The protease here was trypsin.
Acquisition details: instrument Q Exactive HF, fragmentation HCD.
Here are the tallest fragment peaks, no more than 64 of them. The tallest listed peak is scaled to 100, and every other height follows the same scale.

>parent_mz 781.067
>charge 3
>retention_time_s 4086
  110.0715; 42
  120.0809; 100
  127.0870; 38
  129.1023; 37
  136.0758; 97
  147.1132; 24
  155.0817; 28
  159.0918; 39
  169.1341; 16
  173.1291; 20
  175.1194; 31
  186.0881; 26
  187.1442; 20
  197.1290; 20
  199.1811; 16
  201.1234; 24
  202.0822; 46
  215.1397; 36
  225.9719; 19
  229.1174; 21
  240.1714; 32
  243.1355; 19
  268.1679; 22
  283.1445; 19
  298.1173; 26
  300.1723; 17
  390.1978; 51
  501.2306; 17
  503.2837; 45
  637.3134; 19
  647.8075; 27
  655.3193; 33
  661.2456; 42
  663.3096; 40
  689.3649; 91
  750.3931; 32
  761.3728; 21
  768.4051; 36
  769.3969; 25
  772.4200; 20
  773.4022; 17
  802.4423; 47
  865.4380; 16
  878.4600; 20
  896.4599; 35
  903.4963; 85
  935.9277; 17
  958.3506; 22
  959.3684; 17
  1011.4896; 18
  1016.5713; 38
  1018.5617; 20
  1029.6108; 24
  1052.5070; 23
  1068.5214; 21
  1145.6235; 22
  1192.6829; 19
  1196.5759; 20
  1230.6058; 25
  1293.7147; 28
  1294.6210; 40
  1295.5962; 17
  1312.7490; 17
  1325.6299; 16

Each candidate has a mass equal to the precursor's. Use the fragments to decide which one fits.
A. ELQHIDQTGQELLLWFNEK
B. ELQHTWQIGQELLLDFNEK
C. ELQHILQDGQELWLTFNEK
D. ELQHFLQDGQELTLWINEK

Candidate D: ELQHFLQDGQELTLWINEK. b and y ions with a match: 3 for A, 4 for B, 3 for C and 17 for D.

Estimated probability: 99%
Interpreted peaks: 110.0715 [imm H], 120.0809 [imm F], 129.1023 [y1-H2O], 147.1132 [y1], 159.0918 [imm W], 186.0881 [int(GQ)], 215.1397 [a2], 243.1355 [b2], 300.1723 [int(LW)], 390.1978 [y3], 503.2837 [y4], 637.3134 [b5-H2O], 655.3193 [b5], 663.3096 [b11^2+], 689.3649 [y5], 750.3931 [b6-H2O], 761.3728 [b13-H2O^2+], 768.4051 [b6], 802.4423 [y6], 878.4600 [b7-H2O], 896.4599 [b7], 903.4963 [y7], 1011.4896 [b8], 1016.5713 [y8], 1068.5214 [b9], 1145.6235 [y9], 1196.5759 [b10], 1325.6299 [b11]